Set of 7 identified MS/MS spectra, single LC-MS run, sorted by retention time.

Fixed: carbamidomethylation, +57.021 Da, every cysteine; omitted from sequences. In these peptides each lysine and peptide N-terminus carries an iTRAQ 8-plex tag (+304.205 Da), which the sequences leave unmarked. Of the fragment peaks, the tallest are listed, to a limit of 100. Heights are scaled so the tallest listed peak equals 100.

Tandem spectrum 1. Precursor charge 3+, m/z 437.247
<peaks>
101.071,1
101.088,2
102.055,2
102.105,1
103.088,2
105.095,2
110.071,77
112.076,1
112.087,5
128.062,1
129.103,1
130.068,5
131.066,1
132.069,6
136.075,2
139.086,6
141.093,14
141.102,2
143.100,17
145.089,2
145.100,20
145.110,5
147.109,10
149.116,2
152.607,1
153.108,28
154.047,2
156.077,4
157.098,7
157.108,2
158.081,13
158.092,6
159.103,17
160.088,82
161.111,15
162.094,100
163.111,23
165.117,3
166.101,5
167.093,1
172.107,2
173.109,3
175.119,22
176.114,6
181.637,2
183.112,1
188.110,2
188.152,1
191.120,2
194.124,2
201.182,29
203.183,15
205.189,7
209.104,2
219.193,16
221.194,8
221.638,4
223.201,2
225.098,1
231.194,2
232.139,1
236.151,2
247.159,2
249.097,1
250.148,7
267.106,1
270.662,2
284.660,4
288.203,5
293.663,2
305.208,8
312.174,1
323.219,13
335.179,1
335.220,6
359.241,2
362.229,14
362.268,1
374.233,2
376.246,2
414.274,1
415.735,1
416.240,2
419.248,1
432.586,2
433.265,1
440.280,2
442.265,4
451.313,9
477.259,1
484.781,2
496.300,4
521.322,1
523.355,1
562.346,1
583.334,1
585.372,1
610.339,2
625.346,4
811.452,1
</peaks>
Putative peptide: GHSVEHALR
Estimated probability: 85%
Peak assignments: 110.071 is H immonium | 175.119 is y1+ | 362.229 is b1+ | 250.148 is b2++ | 158.092 is y1-NH3+ | 112.087 is R-NH3 immonium | 288.203 is y2+ | 496.300 is y4+ | 625.346 is y5+ | 284.660 is b3-H2O++ | 293.663 is b3++ | 102.055 is E immonium | 157.108 is y1-H2O+ | 359.241 is y3+ | 811.452 is y7+

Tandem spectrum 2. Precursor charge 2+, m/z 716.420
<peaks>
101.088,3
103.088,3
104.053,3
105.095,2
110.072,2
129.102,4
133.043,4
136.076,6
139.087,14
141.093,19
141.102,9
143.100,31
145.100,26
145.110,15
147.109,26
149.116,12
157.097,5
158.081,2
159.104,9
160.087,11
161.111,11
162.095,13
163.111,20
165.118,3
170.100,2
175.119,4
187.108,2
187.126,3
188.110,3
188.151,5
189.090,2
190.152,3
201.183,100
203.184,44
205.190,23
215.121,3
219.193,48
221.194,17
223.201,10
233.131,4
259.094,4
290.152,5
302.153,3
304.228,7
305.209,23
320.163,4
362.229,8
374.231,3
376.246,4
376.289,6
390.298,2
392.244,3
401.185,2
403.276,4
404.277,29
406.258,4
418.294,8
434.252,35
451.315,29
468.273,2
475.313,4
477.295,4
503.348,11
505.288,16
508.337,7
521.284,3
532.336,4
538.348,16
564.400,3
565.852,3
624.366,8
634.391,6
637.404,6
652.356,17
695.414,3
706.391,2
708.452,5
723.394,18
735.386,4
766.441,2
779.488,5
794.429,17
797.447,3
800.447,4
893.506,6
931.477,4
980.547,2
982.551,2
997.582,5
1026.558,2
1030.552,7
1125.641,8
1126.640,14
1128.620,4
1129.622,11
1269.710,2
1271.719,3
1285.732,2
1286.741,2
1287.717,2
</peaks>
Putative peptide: EAFAAVSK with an M+1 precursor
Estimated probability: 90%
Peak assignments: 434.252 is b1+ | 451.315 is y1+ | 305.209 is tag ion | 723.394 is b4+ | 794.429 is b5+ | 652.356 is b3+ | 538.348 is y2+ | 505.288 is b2+ | 624.366 is a3+ | 779.488 is y5+ | 708.452 is y4+ | 477.295 is a2+ | 406.258 is a1+

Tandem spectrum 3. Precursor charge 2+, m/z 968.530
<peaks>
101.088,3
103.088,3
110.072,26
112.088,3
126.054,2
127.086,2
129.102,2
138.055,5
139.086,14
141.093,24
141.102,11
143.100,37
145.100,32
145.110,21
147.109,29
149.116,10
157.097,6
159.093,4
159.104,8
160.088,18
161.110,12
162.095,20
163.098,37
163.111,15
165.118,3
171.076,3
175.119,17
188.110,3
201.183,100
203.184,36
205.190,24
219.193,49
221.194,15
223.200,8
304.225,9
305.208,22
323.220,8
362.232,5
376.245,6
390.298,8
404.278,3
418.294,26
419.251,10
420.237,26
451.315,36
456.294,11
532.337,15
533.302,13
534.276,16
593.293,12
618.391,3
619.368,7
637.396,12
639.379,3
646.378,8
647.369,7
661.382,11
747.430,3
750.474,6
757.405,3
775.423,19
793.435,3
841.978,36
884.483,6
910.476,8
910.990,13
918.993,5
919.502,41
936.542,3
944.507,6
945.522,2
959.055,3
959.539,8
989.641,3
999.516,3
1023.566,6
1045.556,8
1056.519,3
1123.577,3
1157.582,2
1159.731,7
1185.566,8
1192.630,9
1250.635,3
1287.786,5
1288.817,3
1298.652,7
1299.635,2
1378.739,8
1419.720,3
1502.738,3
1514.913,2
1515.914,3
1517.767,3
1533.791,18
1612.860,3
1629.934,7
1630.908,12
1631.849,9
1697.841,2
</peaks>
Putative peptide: LNENHSGELWK with an M+1 precursor
Estimated probability: 99%
Peak assignments: 919.502 is y5-NH3+ | 451.315 is y1+ | 110.072 is H immonium | 418.294 is b1+ | 775.423 is b4+ | 532.337 is b2+ | 593.293 is b8++ | 637.396 is y2+ | 661.382 is b3+ | 1185.566 is b8+ | 390.298 is a1+ | 1298.652 is b9+ | 750.474 is y3+ | 1023.566 is y6+ | 159.093 is W immonium | 936.542 is y5+ | 757.405 is b4-H2O+ | 747.430 is a4+ | 999.516 is b6+ | 1517.767 is y10+ | 1056.519 is b7+ | 1157.582 is a8+

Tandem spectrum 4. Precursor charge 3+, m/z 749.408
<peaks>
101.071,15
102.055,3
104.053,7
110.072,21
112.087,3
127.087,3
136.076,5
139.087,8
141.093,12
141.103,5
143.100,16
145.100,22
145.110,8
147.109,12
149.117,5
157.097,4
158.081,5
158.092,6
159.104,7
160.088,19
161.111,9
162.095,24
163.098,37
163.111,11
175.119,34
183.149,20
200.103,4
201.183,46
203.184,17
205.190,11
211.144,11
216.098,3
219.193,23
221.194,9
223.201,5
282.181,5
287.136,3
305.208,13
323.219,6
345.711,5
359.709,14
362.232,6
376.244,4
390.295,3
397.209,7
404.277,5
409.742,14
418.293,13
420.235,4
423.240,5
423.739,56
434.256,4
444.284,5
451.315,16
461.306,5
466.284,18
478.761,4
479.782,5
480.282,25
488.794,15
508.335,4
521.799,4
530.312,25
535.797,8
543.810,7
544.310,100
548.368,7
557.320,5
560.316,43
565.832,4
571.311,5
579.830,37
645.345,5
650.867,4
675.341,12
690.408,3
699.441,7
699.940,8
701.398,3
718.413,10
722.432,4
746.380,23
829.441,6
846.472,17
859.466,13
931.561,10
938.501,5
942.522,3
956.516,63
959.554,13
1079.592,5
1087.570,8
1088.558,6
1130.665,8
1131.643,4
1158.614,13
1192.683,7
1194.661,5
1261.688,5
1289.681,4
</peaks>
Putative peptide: RQEQIQAMPLADSQAVR with an M+1 precursor
Estimated probability: 99%
Peak assignments: 544.310 is b6++ | 956.516 is y9+ | 423.739 is b4++ | 560.316 is y5+ | 579.830 is b7++ | 175.119 is y1+ | 480.282 is b5++ | 746.380 is y7+ | 183.149 is internal PL-CO | 846.472 is b4+ | 101.071 is Q immonium | 359.709 is b3++ | 959.554 is b5+ | 859.466 is y8+ | 675.341 is y6+ | 211.144 is internal PL | 718.413 is b3+ | 931.561 is a5+ | 1087.570 is y10+ | 535.797 is b6-NH3++ | 104.053 is M immonium | 397.209 is internal PLAD | 829.441 is b4-NH3+ | 158.092 is y1-NH3+ | 1261.688 is a8+ | 571.311 is b7-NH3++ | 938.501 is y9-H2O+ | 645.345 is b8++ | 461.306 is b1+ | 282.181 is internal PLA | 478.761 is y9++ | 1289.681 is b8+ | 200.103 is internal QA | 701.398 is b3-NH3+ | 287.136 is internal SQA | 102.055 is E immonium | 942.522 is b5-NH3+ | 216.098 is internal SQ | 690.408 is a3+ | 112.087 is R-NH3 immonium

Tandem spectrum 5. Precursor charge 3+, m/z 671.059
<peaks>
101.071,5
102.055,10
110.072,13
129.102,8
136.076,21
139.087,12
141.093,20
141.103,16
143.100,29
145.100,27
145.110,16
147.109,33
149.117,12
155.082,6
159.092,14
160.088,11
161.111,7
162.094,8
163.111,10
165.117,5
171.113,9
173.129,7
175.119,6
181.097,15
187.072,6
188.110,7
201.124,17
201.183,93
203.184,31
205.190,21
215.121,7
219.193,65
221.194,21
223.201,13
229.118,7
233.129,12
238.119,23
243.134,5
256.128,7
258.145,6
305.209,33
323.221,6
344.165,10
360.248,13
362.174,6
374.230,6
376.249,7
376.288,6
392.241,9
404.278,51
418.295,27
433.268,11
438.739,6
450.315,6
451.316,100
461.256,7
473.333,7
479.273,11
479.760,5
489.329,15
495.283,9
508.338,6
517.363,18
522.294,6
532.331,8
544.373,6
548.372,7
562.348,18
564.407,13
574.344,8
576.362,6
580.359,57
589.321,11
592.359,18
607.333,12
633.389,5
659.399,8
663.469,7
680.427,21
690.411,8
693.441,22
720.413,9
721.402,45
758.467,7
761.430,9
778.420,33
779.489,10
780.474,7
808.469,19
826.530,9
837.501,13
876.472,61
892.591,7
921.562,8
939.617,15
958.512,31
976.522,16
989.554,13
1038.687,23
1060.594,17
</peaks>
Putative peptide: LASGGADLALGSIEK with an M+1 precursor
Estimated probability: 99%
Peak assignments: 451.316 is y1+ | 876.472 is b7+ | 580.359 is y2+ | 305.209 is tag ion | 418.295 is b1+ | 693.441 is y3+ | 562.348 is y2-H2O+ | 1060.594 is b9+ | 489.329 is b2+ | 989.554 is b8+ | 837.501 is y5+ | 102.055 is E immonium | 761.430 is y13++ | 690.411 is b5+ | 548.372 is a3+ | 780.474 is y4+ | 576.362 is b3+ | 258.145 is internal LGS | 633.389 is b4+

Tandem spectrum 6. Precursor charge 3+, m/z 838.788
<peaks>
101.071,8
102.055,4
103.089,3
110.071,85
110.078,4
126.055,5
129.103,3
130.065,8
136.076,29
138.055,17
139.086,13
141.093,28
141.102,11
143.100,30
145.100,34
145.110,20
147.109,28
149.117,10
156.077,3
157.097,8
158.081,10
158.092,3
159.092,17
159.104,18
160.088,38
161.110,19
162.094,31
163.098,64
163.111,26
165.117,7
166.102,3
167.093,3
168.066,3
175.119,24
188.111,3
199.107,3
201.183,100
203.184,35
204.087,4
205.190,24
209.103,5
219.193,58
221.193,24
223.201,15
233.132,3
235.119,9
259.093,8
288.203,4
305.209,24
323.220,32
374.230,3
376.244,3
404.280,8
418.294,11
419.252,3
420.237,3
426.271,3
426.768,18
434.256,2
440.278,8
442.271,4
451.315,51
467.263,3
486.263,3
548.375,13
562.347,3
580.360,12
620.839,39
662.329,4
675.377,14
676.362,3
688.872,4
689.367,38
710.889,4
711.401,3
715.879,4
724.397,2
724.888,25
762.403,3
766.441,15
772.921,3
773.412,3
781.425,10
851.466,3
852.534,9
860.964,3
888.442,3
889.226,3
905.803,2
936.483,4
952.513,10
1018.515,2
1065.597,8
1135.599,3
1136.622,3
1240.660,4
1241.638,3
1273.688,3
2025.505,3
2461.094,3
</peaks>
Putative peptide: KDWSDHALWWEK with an M+1 precursor
Estimated probability: 99%
Peak assignments: 110.071 is H immonium | 451.315 is y1+ | 620.839 is b5++ | 689.367 is b6++ | 724.888 is b7++ | 305.209 is tag ion | 426.768 is b2++ | 159.092 is W immonium | 766.441 is y3+ | 580.360 is y2+ | 781.425 is b8++ | 952.513 is y4+ | 852.534 is b2+ | 1065.597 is y5+ | 1240.660 is b5+ | 715.879 is b7-H2O++ | 102.055 is E immonium | 562.347 is y2-H2O+ | 1273.688 is y7+ | 1136.622 is y6+ | 772.921 is b8-NH3++

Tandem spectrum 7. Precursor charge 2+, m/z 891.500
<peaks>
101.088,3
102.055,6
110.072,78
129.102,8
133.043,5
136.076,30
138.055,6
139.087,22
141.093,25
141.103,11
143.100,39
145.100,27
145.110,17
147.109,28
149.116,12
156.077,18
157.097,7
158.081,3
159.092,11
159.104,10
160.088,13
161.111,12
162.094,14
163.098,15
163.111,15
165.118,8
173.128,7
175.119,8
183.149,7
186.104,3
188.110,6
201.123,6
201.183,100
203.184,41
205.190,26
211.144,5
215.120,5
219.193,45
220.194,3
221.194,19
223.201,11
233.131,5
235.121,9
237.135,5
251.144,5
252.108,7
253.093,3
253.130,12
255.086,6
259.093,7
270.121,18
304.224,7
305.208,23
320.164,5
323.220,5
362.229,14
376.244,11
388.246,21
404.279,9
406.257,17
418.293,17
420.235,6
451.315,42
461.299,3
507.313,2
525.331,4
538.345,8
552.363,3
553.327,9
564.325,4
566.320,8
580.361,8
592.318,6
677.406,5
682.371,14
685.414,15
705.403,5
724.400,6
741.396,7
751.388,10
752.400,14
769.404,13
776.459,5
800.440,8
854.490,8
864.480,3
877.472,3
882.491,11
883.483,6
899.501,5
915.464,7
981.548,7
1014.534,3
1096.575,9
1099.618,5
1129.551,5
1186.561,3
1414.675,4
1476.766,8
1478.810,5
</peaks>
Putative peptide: TFESLVDFSK with an M+1 precursor
Estimated probability: 90%
Peak assignments: 451.315 is y1+ | 305.208 is tag ion | 406.257 is b1+ | 685.414 is y3+ | 682.371 is b3+ | 769.404 is b4+ | 882.491 is b5+ | 751.388 is b4-H2O+ | 1096.575 is b7+ | 553.327 is b2+ | 800.440 is y4+ | 854.490 is a5+ | 538.345 is y2+ | 981.548 is b6+ | 102.055 is E immonium | 899.501 is y5+ | 1099.618 is y7+ | 525.331 is a2+ | 864.480 is b5-H2O+

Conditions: The sample analysed here came from Homo sapiens. The study looks for proteins that differ in uterosacral ligament connective tissue between women with pelvic organ prolapse and control women. Tissue from four prolapse patients and four controls was labelled with iTRAQ, and the labelled samples were pooled and analysed together; candidates were checked by western blot. Sample conditions: material: uterosacral ligament connective tissue. Protease used: trypsin. Recorded on Q Exactive.